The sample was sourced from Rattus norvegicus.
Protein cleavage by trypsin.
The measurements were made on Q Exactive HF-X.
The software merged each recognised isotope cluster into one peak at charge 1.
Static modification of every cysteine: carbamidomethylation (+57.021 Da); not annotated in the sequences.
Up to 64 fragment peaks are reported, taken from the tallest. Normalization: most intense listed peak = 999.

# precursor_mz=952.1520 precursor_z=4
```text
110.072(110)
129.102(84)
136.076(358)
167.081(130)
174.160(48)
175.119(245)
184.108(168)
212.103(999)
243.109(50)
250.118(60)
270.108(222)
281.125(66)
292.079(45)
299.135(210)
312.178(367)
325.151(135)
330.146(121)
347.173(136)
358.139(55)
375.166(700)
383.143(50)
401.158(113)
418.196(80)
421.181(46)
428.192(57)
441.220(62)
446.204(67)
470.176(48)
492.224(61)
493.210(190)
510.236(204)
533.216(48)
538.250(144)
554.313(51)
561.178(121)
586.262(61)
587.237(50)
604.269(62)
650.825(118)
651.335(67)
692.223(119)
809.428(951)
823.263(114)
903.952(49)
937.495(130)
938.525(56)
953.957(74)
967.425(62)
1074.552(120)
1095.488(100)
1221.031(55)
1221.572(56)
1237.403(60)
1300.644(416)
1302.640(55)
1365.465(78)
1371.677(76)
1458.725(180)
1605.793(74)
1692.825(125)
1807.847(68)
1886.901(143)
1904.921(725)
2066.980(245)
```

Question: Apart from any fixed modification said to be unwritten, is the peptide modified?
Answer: No, none to report.

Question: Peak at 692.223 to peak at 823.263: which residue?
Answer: gap=131.040; residue=methionine (M); residue mass=131.040

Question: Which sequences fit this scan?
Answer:
  DGPMCMMDNQGGAPNYYPNSFSAPEHQPSALEHR	99%

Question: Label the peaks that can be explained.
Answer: internal PN (212.103) | y7+ (809.428) | internal PNY (375.166) | y11+ (1300.644) | y2+ (312.178) | Y immonium (136.076) | y1+ (175.119) | y18+ (2066.980) | b3+ (270.108) | internal PNS (299.135) | y13+ (1458.725) | internal PN-CO (184.108) | y17-NH3+ (1886.901) | y8+ (937.495) | y15+ (1692.825) | b5+ (561.178) | y9+ (1074.552) | b6+ (692.223) | y11++ (650.825) | b7+ (823.263) | H immonium (110.072) | b13+ (1365.465) | y12+ (1371.677) | y14+ (1605.793) | internal APNY (446.204) | internal PNS-H2O (281.125) | y3+ (441.220) | internal PEHQ (492.224) | b11+ (1237.403) | internal DNQ (358.139) | y4+ (554.313) | b4-H2O+ (383.143) | internal NQ (243.109) | internal MC (292.079)

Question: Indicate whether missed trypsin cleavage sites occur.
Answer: No site was missed.

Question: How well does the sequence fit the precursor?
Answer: Against the calculated m/z of 952.1526, the error is -0.7 ppm.

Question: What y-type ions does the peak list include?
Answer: y1, y2, y3, y4, y7, y8, y9, y11, y12, y13, y14, y15 and y18.